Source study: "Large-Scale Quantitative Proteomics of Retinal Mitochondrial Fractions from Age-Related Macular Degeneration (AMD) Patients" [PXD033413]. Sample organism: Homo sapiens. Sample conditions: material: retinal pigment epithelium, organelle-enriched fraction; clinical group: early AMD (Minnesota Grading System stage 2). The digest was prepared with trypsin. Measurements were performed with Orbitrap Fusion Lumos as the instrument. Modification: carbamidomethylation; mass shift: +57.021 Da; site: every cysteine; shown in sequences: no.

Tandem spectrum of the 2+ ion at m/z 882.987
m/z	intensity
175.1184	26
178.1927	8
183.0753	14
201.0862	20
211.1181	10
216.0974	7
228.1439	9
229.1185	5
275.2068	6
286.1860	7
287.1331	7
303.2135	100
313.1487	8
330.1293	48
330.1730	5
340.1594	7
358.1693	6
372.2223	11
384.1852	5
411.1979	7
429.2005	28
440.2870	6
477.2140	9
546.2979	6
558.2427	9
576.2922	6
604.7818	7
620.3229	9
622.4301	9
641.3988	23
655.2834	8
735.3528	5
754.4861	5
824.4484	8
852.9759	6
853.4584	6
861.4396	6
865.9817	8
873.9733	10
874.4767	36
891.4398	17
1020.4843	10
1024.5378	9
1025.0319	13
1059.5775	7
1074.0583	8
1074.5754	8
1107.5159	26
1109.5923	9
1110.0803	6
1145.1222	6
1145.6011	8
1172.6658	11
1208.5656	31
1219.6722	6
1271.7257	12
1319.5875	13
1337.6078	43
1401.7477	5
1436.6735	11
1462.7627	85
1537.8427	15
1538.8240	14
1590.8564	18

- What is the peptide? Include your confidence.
  #1 ARHEVLLISAEQDKR | 0.99

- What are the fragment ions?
  175.1184 [y1] | 183.0753 [int AE-H2O] | 201.0862 [int AE] | 211.1181 [b2-NH3] | 228.1439 [b2] | 229.1185 [int EV] | 286.1860 [y2-NH3] | 303.2135 [y2] | 546.2979 [y4] | 576.2922 [b5-NH3] | 874.4767 [precursor-NH3++] | 1059.5775 [y9] | 1172.6658 [y10] | 1219.6722 [b11] | 1271.7257 [y11] | 1462.7627 [b13] | 1537.8427 [y13] | 1590.8564 [b14]

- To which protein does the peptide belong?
  Vigilin (HDLBP, Q00341), residues 208 to 222.

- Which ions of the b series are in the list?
  b2, b11, b13 and b14.